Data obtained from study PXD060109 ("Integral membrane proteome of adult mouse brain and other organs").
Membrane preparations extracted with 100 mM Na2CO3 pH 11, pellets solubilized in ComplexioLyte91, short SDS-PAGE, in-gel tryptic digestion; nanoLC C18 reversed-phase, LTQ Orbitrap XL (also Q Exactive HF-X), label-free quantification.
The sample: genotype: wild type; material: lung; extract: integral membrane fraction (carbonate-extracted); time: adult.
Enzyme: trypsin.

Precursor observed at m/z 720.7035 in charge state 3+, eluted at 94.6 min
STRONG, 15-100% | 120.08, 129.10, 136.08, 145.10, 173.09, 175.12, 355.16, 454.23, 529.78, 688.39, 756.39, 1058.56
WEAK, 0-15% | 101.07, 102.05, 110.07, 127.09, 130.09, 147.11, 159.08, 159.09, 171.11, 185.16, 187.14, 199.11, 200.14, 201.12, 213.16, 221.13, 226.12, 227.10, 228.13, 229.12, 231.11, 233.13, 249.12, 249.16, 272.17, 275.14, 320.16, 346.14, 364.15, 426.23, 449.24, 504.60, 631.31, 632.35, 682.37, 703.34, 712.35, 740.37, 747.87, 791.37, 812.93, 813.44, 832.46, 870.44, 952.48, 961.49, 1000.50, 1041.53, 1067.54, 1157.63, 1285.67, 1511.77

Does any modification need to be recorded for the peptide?
No modification to report.

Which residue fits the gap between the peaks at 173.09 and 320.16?
Observed 147.07, residue mass 147.07, matched to phenylalanine (F).

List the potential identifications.
TAFTDLPEQVPESISNQKR 99%

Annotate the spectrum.
  101.07 Q immonium
  102.05 E immonium
  120.08 F immonium
  145.10 a2+
  173.09 b2+
  175.12 y1+
  199.11 int(PE-CO)
  200.14 int(QV-CO)
  201.12 int(SI)
  221.13 int(FT-CO)
  227.10 int(PE)
  228.13 int(QV)
  229.12 int(DL)
  231.11 int(FT-H2O)
  249.12 int(FT)
  320.16 b3+
  346.14 int(FTD-H2O)
  355.16 int(PEQ)
  364.15 int(FTD)
  454.23 int(PEQV)
  529.78 y9++
  631.31 b6-H2O+
  632.35 y5+
  747.87 y13-NH3++
  756.39 y13++
  812.93 y14++
  813.44 y14++ iso1
  832.46 y7+
  870.44 y15++
  961.49 y8+
  1041.53 y9-NH3+
  1058.56 y9+
  1157.63 y10+
  1285.67 y11+
  1511.77 y13+

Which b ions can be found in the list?
b2 and b3.

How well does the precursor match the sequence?
A theoretical m/z of 720.7026 puts the error at +1.3 ppm.

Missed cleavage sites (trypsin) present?
The sequence shows 1: after K18.